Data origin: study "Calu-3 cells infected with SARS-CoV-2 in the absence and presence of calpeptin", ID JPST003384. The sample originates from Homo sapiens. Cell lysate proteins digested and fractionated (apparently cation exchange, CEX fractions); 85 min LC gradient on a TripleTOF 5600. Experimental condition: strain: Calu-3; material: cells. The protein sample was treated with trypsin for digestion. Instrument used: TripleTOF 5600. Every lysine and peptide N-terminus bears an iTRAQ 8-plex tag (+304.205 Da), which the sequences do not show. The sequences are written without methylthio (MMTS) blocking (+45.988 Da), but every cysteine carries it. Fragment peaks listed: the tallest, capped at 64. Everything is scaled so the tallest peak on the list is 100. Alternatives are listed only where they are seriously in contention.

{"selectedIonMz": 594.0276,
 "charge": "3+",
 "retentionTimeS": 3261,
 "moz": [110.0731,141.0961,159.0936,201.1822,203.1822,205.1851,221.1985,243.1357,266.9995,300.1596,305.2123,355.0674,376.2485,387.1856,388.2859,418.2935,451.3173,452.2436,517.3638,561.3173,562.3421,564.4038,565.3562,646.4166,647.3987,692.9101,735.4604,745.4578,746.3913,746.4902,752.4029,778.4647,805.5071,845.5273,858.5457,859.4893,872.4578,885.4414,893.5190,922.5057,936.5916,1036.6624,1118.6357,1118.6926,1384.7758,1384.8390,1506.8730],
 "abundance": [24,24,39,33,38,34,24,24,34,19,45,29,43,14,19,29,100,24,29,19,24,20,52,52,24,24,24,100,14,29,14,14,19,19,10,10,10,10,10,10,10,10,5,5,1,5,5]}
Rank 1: LVEVIEEVNK (0.99)
Modified residues: only the fixed ones
Formula: C66[13C]14H138N18[15N]2O24
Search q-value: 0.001
Source protein: Shootin-1 (SHTN1, A0MZ66)
Taxon: Homo sapiens
Peak identities:
* 305.2123 = whole tag
* 418.2935 = b1
* 451.3173 = y1
* 517.3638 = b2
* 565.3562 = y2
* 646.4166 = b3
* 647.3987 = y3-NH3
* 745.4578 = b4
* 858.5457 = b5
* 922.5057 = y5